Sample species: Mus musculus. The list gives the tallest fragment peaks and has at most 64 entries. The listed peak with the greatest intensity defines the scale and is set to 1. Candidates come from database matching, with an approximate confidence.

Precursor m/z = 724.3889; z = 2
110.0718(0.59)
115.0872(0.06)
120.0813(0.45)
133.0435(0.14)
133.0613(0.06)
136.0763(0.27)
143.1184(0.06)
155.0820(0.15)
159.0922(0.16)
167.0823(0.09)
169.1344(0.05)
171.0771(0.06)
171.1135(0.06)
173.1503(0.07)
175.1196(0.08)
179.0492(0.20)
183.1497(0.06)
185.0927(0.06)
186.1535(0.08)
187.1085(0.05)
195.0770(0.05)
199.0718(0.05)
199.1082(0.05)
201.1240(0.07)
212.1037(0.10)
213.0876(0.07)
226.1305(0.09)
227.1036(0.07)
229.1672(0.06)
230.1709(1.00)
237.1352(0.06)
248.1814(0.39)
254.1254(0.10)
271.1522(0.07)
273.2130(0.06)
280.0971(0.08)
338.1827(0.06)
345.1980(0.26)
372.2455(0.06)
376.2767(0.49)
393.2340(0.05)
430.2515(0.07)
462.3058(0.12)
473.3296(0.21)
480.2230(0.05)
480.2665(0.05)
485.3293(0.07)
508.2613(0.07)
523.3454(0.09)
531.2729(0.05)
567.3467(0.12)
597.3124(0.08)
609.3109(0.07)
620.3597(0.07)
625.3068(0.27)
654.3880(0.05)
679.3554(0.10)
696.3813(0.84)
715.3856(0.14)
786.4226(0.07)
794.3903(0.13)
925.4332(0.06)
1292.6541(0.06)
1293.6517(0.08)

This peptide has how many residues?
Number of residues: 8.

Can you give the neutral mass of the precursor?
1446.763 Da, found by subtracting 1.00728 from the m/z and multiplying the difference by 2.

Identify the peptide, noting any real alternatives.
(tmt)-N(deam)YTNAMFK(tmt)
Probability: 0.99

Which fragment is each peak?
- 376.28: y1+
- 523.35: y2+
- 654.39: y3+
- 345.20: b1+
- 508.26: b2+
- 609.31: b3+
- 794.39: b5+
- 925.43: b6+
- 480.27: a2+
- 715.39: precursor-H2O++
- 120.08: F immonium
- 136.08: Y immonium
- 230.17: tag ion

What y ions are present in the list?
y1, y2 and y3.